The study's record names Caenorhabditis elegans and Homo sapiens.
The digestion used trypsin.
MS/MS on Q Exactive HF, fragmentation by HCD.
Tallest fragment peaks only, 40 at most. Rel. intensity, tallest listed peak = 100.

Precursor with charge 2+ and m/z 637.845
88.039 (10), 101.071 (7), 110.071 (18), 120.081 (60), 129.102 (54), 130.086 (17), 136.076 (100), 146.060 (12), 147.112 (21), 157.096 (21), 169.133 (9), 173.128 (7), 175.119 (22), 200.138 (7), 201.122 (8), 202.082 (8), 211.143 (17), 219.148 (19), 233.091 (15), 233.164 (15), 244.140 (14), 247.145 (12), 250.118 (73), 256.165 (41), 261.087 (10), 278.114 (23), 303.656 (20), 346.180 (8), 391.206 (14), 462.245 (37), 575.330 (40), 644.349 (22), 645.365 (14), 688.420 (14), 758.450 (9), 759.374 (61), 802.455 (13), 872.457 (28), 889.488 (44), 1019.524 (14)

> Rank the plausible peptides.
{"GVVFIN(+0.98)GQNLGR": "98%"}

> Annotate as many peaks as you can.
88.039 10 none
101.071 7 immonium Q
110.071 18 none
120.081 60 immonium F
129.102 54 a2
130.086 17 none
136.076 100 none
146.060 12 none
147.112 21 none
157.096 21 b2
169.133 9 none
173.128 7 none
175.119 22 y1
200.138 7 none
201.122 8 none
202.082 8 none
211.143 17 none
219.148 19 none
233.091 15 none
233.164 15 none
244.140 14 none
247.145 12 none
250.118 73 none
256.165 41 b3
261.087 10 none
278.114 23 none
303.656 20 none
346.180 8 none
391.206 14 none
462.245 37 none
575.330 40 none
644.349 22 y6
645.365 14 none
688.420 14 none
758.450 9 none
759.374 61 y7
802.455 13 none
872.457 28 y8
889.488 44 none
1019.524 14 y9